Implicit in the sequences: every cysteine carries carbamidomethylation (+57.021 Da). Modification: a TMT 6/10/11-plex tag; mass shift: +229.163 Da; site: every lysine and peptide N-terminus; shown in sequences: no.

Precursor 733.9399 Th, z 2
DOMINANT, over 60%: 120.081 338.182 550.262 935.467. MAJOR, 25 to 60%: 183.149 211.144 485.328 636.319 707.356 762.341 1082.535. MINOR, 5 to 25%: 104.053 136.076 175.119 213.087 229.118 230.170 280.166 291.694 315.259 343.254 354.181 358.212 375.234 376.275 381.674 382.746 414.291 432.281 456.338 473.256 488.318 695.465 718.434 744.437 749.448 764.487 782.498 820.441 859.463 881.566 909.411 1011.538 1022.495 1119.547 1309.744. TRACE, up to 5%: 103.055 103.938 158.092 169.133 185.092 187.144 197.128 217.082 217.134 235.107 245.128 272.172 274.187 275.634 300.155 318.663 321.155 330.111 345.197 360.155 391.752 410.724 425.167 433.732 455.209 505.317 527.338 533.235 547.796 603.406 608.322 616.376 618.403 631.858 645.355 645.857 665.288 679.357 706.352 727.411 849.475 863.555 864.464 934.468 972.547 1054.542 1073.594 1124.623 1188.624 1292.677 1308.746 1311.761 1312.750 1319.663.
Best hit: LIFDMIEK, probability 0.99
PTMs: only the fixed ones
Monoisotopic mass: 1465.8620 Da
Mass error: +2.2 ppm
Cleavages seen: 7 of 7
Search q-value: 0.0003
Measured neutral mass: 1465.865 Da
Marked peaks: 104.05: immonium M | 120.08: immonium F | 230.17: whole tag | 315.26: a1 | 343.25: b1 | 376.28: y1 | 456.34: b2 | 505.32: y2 | 603.41: b3 | 618.40: y3 | 718.43: b4 | 749.45: y4 | 849.48: b5 | 864.46: y5 | 1011.54: y6 | 1073.59: b7-H2O | 1124.62: y7
Probable co-eluting peptide: DQYALDFPLFPDPDYR, 3+, precursor 734.37. Ions: 175.12: y1 | 338.18: y2 | 473.26: b2 | 550.26: y4 | 636.32: b3 | 665.29: y5 | 707.36: b4 | 762.34: y6 | 820.44: b5 | 909.41: y7 | 935.47: b6 | 1022.50: y8 | 1082.54: b7 | 1119.55: y9 | 1292.68: b9

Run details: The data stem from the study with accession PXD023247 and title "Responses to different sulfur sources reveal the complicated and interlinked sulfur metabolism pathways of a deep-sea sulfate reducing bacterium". Species: Oceanidesulfovibrio marinus. Conditions of this sample: run type: fraction series; strain: CS1; material: cells. Proteins were cut into peptides with trypsin. Acquisition details: instrument Q Exactive Plus, fragmentation HCD.